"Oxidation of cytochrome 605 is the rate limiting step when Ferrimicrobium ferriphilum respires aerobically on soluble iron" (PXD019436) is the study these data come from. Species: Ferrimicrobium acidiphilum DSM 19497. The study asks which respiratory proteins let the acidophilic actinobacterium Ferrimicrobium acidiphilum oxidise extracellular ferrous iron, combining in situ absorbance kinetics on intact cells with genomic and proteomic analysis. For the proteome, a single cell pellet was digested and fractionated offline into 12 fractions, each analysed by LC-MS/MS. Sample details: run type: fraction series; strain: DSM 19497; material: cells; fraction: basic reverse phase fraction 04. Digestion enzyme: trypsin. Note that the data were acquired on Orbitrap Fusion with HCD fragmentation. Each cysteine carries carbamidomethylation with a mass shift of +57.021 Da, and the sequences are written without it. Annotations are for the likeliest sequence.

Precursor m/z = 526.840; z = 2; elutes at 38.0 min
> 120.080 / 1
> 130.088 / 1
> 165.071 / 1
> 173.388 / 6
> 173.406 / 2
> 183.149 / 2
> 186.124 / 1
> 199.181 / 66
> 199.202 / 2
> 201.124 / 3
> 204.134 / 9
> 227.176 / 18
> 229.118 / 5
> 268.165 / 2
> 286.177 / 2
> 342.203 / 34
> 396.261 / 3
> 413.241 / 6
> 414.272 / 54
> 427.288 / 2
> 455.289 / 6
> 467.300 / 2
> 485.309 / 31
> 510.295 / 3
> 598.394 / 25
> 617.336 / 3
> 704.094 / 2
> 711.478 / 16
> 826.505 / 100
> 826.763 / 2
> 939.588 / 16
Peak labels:
ion	m/z
y8	826.505
a2	199.181
y4	414.272
b3	342.203
y5	485.309
y6	598.394
b2	227.176
y7	711.478
y9	939.588
y2	204.134
b4	455.289
internal DLIA	413.241
internal ID	229.118
y4-H2O	396.261
internal ID-CO	201.124
internal PIG	268.165
y2-H2O	186.124
y1-NH3	130.088
ID: IIDLIAPIGK
Chance of being right: 0.99
Theoretical neutral mass: 1051.6641 Da
Bonds covered: 7 of 9
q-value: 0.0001
From protein: Transcription termination factor Rho (rho, A0A0D8FWA6)
Species: Ferrimicrobium acidiphilum
Order taken from the database: P7-I8, G9-K10